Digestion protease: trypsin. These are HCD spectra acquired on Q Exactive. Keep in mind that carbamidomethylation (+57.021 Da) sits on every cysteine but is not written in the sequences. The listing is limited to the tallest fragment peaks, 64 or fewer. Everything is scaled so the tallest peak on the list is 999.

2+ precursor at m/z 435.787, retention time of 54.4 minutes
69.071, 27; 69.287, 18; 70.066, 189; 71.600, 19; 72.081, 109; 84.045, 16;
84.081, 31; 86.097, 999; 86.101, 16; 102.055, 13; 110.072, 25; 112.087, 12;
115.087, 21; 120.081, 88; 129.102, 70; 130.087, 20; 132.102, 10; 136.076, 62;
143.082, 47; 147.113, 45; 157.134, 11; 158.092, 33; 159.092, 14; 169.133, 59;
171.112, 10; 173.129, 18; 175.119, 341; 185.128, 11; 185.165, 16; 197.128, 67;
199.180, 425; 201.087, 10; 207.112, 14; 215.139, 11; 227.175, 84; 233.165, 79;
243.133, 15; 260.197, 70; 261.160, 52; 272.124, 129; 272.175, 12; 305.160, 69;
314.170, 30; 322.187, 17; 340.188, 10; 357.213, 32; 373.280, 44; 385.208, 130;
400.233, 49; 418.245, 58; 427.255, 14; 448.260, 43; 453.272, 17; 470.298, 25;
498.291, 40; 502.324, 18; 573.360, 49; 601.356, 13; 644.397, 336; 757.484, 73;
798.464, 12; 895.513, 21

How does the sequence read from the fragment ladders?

The precursor, m/z 435.787 with charge state 2+, has neutral mass 869.559 Da.

y ladder, starting at 19.018 for water plus a proton, read from the C-terminus:
y1 147.113: +128.095 = K
y2 260.197: +113.084 = L/I
y3 373.280: +113.083 = L/I
y4 502.324: +129.044 = E
y5 573.360: +71.036 = A
y6 644.397: +71.037 = A
y7 757.484: +113.087 = L/I
Spacing between the final y ion and MH+: 113.08 = L/I

For the b series, read from the N-terminus and start from a proton (1.007):
b2 227.175: +226.168 = a mass that would fit L/I + L/I
b ion 498.291: +271.116 = tentatively D + R, order unknown
From the final b ion to the full peptide (MH+, water subtracted): 354.27 = residues not identified by this step

So the match is IIAAELLK, and its mass works out to 869.559 Da. The mass differences alone cannot distinguish L from I.

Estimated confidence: 99%
Marked peaks: 84.045 -> immonium E-H2O | 84.081 -> immonium K-NH3 | 86.097 -> immonium L/I | 102.055 -> immonium E | 115.087 -> internal AA-CO | 129.102 -> y1-H2O | 130.087 -> y1-NH3 | 143.082 -> internal AA | 147.113 -> y1 | 157.134 -> internal IA-CO | 185.128 -> internal IA | 199.180 -> a2 | 201.087 -> internal AE | 215.139 -> internal EL-CO | 227.175 -> b2 | 243.133 -> internal EL | 260.197 -> y2 | 272.124 -> internal AAE | 314.170 -> internal AEL | 373.280 -> y3 | 385.208 -> internal IAAE | 427.255 -> internal AELL | 470.298 -> a5 | 498.291 -> b5 | 502.324 -> y4 | 573.360 -> y5 | 644.397 -> y6 | 757.484 -> y7